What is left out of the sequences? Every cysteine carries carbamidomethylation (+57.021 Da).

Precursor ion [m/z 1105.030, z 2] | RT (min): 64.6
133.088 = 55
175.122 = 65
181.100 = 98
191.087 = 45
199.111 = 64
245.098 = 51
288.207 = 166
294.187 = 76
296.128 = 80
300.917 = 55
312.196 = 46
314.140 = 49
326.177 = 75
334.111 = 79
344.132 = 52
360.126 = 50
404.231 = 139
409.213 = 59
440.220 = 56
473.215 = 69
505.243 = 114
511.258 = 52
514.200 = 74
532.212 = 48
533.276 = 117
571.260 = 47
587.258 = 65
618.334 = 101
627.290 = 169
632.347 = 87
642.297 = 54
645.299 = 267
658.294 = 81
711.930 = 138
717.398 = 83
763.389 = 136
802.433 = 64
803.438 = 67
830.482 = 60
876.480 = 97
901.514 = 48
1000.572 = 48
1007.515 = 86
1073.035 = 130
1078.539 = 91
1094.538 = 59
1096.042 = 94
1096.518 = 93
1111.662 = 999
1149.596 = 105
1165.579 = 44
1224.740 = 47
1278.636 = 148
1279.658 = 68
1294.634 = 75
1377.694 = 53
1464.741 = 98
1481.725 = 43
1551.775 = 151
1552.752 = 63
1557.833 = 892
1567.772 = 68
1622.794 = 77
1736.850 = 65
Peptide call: M[Oxidation]PDLNASSVEAAMLMVEGTAR
Match probability: 99%
Next best: none
Mods: oxidation on M1; Formula: C90H153N25O33S3; Organism: Brochothrix thermosphacta
Assignments:
133.088 = 55 unknown
175.122 = 65 y1
181.100 = 98 b2-CH4SO
191.087 = 45 unknown
199.111 = 64 unknown
245.098 = 51 b2
288.207 = 166 unknown
294.187 = 76 unknown
296.128 = 80 b3-CH4SO
300.917 = 55 unknown
312.196 = 46 unknown
314.140 = 49 unknown
326.177 = 75 PDL internal
334.111 = 79 unknown
344.132 = 52 unknown
360.126 = 50 b3
404.231 = 139 y4
409.213 = 59 b4-CH4SO
440.220 = 56 PDLN internal
473.215 = 69 b4
505.243 = 114 unknown
511.258 = 52 PDLNA internal
514.200 = 74 unknown
532.212 = 48 unknown
533.276 = 117 y5
571.260 = 47 unknown
587.258 = 65 b5
618.334 = 101 unknown
627.290 = 169 unknown
632.347 = 87 y6
642.297 = 54 unknown
645.299 = 267 unknown
658.294 = 81 b6
711.930 = 138 unknown
717.398 = 83 unknown
763.389 = 136 y7
802.433 = 64 unknown
803.438 = 67 unknown
830.482 = 60 unknown
876.480 = 97 y8
901.514 = 48 unknown
1000.572 = 48 unknown
1007.515 = 86 y9
1073.035 = 130 prec-CH4SO++
1078.539 = 91 y10
1094.538 = 59 unknown
1096.042 = 94 prec-H2O++
1096.518 = 93 prec-NH3++
1111.662 = 999 unknown
1149.596 = 105 y11
1165.579 = 44 unknown
1224.740 = 47 unknown
1278.636 = 148 y12
1279.658 = 68 unknown
1294.634 = 75 unknown
1377.694 = 53 y13
1464.741 = 98 y14
1481.725 = 43 unknown
1551.775 = 151 y15
1552.752 = 63 unknown
1557.833 = 892 unknown
1567.772 = 68 unknown
1622.794 = 77 y16
1736.850 = 65 y17

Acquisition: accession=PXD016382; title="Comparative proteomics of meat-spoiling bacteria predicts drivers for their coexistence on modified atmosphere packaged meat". The sample: material: bacterial cells; medium: meat simulation medium; time: exponential growth phase. The digesting enzyme was trypsin. Acquisition: HCD on Q Exactive HF-X.